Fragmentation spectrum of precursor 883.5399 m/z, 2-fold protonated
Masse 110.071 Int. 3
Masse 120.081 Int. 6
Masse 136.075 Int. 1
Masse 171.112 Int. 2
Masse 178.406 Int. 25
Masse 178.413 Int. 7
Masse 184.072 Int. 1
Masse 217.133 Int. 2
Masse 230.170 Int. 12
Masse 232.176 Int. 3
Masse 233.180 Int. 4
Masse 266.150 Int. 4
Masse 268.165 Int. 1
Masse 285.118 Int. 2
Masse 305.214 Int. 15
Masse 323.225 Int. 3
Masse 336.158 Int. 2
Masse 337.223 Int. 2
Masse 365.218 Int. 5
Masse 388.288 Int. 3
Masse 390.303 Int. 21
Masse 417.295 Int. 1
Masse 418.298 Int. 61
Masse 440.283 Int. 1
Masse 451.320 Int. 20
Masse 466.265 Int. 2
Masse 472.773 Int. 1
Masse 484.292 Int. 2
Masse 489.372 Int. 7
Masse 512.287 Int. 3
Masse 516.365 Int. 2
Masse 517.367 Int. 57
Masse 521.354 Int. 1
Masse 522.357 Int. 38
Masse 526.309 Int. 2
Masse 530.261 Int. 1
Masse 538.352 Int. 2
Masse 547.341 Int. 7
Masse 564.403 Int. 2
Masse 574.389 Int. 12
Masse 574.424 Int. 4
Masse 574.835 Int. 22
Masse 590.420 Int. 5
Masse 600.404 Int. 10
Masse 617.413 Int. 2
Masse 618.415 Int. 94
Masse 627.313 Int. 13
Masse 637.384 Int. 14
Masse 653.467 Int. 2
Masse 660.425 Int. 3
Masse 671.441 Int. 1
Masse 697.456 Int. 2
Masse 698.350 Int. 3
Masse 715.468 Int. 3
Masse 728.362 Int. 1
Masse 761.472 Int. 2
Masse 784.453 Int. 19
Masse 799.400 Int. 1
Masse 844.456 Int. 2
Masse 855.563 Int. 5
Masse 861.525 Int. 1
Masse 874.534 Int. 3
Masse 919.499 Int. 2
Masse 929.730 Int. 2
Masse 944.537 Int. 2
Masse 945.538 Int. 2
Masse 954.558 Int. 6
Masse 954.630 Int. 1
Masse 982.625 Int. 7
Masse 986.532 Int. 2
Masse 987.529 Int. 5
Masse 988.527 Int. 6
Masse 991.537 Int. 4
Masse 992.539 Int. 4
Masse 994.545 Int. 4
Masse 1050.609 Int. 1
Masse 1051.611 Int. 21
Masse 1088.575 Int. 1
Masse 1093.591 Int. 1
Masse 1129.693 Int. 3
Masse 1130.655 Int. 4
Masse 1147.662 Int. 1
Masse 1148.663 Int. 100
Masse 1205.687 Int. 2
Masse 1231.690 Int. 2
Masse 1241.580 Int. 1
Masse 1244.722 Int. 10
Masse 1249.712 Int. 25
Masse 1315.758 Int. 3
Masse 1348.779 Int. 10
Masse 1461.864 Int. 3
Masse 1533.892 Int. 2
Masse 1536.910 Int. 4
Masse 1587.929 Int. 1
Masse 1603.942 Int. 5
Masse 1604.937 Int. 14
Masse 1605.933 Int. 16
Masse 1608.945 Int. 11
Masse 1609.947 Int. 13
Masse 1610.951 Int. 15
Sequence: (tmtpro)-LVTPPAVFDAK(tmtpro)
Posterior probability: 99%
Molecular formula: C71[13C]14H138N14[15N]4O21 | Calculated monoisotopic mass: 1765.0635 Da | Share of listed intensity explained: 71% | Bond coverage: 9 of 10 | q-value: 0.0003 | Source protein: Annexin A3 (ANXA3, P12429) | Location: 87-97 | Cleavage: one end was not made by the enzyme | Order not shown by the fragments: A6-V7
Peak identities:
- 120.081: imm(F)
- 171.112: int. AV
- 266.150: int. PPA
- 268.165: int. PAV
- 305.214: cleaved tag
- 365.218: int. PPAV
- 390.303: a1
- 418.298: b1
- 451.320: y1
- 489.372: a2
- 512.287: int. PPAVF
- 517.367: b2
- 522.357: y2
- 526.309: y7++
- 530.261: int. PAVFD
- 574.835: y8++
- 590.420: a3
- 600.404: b3-H2O
- 618.415: b3
- 627.313: int. PPAVFD
- 637.384: y3
- 697.456: b4-H2O
- 715.468: b4
- 784.453: y4
- 874.534: prec-H2O++
- 954.558: y6
- 954.630: a7
- 982.625: b7
- 1051.611: y7
- 1129.693: b8
- 1130.655: y8-H2O
- 1148.663: y8
- 1231.690: y9-H2O
- 1244.722: b9
- 1249.712: y9
- 1315.758: b10
- 1348.779: y10

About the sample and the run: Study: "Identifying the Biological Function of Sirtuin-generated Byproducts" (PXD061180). Organism(s): Homo sapiens. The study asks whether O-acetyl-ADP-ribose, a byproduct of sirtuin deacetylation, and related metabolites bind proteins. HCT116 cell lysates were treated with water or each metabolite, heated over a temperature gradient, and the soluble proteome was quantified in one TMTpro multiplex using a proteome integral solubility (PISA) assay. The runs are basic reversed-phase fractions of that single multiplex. Sample conditions: strain: HCT116; material: cell lysate; extract: soluble fraction after 48-58 °C heat gradient; multiplexed treatments: water control, O-acetyl-ADP-ribose, ADP-ribose, nicotinamide, NAD, AMP (1 mM each). Digestion protease: trypsin. Peptides were fragmented with HCD and the spectra were recorded on Orbitrap Fusion Lumos.